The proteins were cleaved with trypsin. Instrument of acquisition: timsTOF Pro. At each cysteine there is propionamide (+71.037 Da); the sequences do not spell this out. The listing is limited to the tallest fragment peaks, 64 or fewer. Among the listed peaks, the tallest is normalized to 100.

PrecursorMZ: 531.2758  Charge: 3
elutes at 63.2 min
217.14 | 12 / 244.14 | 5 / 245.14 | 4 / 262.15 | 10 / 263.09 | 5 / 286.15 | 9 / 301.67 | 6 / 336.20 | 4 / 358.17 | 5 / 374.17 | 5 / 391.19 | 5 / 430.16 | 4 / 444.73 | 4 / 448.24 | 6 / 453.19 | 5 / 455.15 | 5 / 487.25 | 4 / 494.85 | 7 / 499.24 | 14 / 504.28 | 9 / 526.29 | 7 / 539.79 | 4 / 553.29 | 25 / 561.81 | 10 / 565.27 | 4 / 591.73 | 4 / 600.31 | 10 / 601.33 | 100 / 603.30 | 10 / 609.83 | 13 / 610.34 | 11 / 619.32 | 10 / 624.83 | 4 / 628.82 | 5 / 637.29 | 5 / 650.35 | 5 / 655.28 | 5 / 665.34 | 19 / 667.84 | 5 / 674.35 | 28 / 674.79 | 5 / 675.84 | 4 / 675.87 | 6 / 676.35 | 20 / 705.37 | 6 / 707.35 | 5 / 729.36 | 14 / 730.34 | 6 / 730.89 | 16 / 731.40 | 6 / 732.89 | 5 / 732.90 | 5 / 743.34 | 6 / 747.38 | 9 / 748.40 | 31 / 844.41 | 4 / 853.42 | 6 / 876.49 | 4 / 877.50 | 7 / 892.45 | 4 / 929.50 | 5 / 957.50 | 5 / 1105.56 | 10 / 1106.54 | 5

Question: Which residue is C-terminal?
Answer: R (arginine).

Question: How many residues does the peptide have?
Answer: Peptide length = 14 residues.

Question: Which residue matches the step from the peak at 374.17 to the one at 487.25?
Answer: The spacing of 113.08 matches leucine or isoleucine (L/I), whose residue mass is 113.08.

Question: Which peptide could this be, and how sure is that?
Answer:
1. MLEIGGDKFPLESR [confident]

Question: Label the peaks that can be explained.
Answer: 262.15: y2; 391.19: y3; 504.28: y4; 601.33: y5; 748.40: y6; 876.49: y7; 1105.56: y10; 553.29: y10 2+; 609.83: y11 2+; 674.35: y12 2+; 730.89: y13 2+; 245.14: b2; 374.17: b3; 487.25: b4; 844.41: b8; 244.14: y2-H2O; 665.34: y12-H2O 2+; 217.14: a2; 358.17: int. GGDK

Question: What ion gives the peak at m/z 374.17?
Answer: The peak at m/z 374.17 belongs to b3, i.e. the first 3 residues (MLE), charge 1+.